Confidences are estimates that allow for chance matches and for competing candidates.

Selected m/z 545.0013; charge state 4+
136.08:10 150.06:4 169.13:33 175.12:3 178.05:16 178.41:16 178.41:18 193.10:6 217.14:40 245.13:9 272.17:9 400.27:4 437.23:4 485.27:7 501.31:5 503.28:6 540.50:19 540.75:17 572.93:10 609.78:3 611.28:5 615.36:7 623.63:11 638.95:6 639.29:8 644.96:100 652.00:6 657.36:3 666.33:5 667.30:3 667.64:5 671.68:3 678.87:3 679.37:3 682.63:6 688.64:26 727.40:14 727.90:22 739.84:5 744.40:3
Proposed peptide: LMTDTHM(+15.99)LETDEENTKPR (very high)
Monoisotopic mass: 2175.9776 Da
Mass error: -0.7 ppm
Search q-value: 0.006
Source protein: DmX-like protein 1 (DMXL1, Q9Y485)
Position in protein: 1452-1469
Precursor neutral mass: 2175.976 Da
Peptide ends: one end was not made by the enzyme
Fragment matches:
136.08 10 unassigned
150.06 4 unassigned
169.13 33 unassigned
175.12 3 y1
178.05 16 unassigned
178.41 16 unassigned
178.41 18 unassigned
193.10 6 unassigned
217.14 40 a2
245.13 9 b2
272.17 9 y2
400.27 4 y3
437.23 4 y7²⁺
485.27 7 unassigned
501.31 5 y4
503.28 6 unassigned
540.50 19 parent-H2O⁴⁺
540.75 17 parent-NH3⁴⁺
572.93 10 y14³⁺
609.78 3 y10²⁺
611.28 5 y15³⁺
615.36 7 y5
623.63 11 unassigned
638.95 6 unassigned
639.29 8 unassigned
644.96 100 y16³⁺
652.00 6 unassigned
657.36 3 unassigned
666.33 5 y11²⁺
667.30 3 unassigned
667.64 5 unassigned
671.68 3 unassigned
678.87 3 unassigned
679.37 3 unassigned
682.63 6 unassigned
688.64 26 y17³⁺
727.40 14 unassigned
727.90 22 unassigned
739.84 5 y12²⁺
744.40 3 y6

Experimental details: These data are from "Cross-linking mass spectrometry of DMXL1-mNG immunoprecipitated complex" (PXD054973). The sample derives from Homo sapiens. Conditions of this sample: strain: U2OS; material: cells; genotype: DMXL1-mNeonGreen tagged; extract: anti-mNeonGreen immunoprecipitate, DSSO cross-linked peptides. Enzymatic digestion was performed using trypsin. Which instrument and fragmentation? Orbitrap Fusion Lumos and HCD.